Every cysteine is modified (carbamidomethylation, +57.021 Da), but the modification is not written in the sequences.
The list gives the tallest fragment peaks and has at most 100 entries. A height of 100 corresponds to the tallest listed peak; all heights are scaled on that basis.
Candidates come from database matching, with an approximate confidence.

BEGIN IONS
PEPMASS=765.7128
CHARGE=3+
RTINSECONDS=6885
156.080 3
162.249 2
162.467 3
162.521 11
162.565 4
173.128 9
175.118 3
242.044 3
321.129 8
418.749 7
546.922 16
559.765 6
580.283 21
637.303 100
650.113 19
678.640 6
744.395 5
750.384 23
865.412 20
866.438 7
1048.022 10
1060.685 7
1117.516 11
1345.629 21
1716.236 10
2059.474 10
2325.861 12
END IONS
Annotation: 175.118 y1 +R; 580.283 y5; 637.303 y6 +G; 750.384 y7 +L; 865.412 y8 +D; 173.128 a2
Likeliest peptide: SIPDGSEKGDFIALDLGGSNFR (confidence 0.90)
Mass error: -0.6 ppm | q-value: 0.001 | Precursor neutral mass: 2294.117 Da

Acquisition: The sample is from Carassius carassius. The study asks how protein phosphorylation in the brain and liver of the anoxia-tolerant crucian carp changes during anoxia and reoxygenation. Fish were kept 5 days in normoxia, 5 days in anoxia, or 5 days in anoxia followed by 1 day of reoxygenation, and phosphopeptides were quantified label-free. This deposit holds only brain runs. Protease for the digest: trypsin. Instrument = Q Exactive.